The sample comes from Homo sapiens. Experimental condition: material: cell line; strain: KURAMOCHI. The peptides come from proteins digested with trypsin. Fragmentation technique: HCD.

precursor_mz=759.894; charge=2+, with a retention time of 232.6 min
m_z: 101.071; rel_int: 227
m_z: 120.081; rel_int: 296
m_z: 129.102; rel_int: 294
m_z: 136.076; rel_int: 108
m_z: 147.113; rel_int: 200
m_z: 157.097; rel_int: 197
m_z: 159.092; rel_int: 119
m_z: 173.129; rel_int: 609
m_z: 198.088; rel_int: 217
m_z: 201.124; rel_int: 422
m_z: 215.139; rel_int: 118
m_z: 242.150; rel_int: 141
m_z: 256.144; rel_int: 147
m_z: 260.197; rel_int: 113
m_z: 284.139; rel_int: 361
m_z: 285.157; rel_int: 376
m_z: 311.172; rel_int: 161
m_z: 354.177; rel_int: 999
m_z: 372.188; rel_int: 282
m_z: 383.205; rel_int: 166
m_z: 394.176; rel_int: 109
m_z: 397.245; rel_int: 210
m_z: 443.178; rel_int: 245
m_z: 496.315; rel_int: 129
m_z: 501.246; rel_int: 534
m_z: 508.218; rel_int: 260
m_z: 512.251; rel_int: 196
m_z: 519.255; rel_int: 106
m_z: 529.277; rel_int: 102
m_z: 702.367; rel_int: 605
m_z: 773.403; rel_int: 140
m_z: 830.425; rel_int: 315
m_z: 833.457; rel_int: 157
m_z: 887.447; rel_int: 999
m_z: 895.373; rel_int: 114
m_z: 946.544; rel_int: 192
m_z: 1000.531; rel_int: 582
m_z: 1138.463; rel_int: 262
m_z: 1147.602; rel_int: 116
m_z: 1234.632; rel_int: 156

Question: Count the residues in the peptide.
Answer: Residue count: 14.

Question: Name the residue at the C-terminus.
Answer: Lysine (K)

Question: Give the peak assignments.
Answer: 887.447 (y9), 354.177 (b3-H2O), 702.367 (y6), 1000.531 (y10), 501.246 (b4-H2O), 285.157 (b2), 830.425 (y8), 120.081 (immonium F), 129.102 (a1), 372.188 (b3), 443.178 (int(PTED)), 101.071 (immonium Q), 147.113 (y1), 157.097 (b1), 1234.632 (y12), 773.403 (y7), 1147.602 (y11), 260.197 (y2), 519.255 (b4)

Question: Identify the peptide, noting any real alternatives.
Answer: (carb)-IQSFLGGAPTEDLK
ID confidence: very strong, 99%
Alternative assignments: none

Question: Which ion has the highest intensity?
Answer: m/z: 887.447 | Ion: y9 | Description: the last 9 residues (GGAPTEDLK), charge 1+